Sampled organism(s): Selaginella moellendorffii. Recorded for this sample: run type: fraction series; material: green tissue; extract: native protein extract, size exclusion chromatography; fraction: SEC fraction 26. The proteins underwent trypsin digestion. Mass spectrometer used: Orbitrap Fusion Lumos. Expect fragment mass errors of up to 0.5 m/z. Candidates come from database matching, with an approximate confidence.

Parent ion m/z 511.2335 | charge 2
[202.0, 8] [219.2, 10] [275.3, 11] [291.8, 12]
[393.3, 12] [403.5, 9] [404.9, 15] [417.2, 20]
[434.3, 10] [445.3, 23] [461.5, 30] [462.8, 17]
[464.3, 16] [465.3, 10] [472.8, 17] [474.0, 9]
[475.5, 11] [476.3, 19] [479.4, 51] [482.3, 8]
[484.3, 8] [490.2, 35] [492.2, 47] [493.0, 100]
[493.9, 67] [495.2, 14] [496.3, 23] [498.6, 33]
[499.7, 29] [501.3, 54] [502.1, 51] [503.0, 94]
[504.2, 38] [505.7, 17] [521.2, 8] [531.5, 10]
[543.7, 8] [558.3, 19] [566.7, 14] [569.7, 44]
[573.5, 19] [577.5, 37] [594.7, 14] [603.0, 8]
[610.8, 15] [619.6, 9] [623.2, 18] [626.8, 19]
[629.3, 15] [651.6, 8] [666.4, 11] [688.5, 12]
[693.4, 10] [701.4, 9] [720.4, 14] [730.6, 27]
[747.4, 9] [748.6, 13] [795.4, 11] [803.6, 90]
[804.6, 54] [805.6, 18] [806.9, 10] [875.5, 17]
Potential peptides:
1. AM(ox)DDANLQK, firm
Modifications: oxidation on M2
Monoisotopic mass: 1020.4546 Da
Share of listed intensity explained: 15%
Backbone bonds with an ion: 5 of 8
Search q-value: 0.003
Measured neutral mass: 1020.452 Da
Peak annotations:
219.2,b2
275.3,y2
484.3,y4-H2O
573.5,y5
688.5,y6
747.4,b7
803.6,y7
804.6,y7 M+1
875.5,b8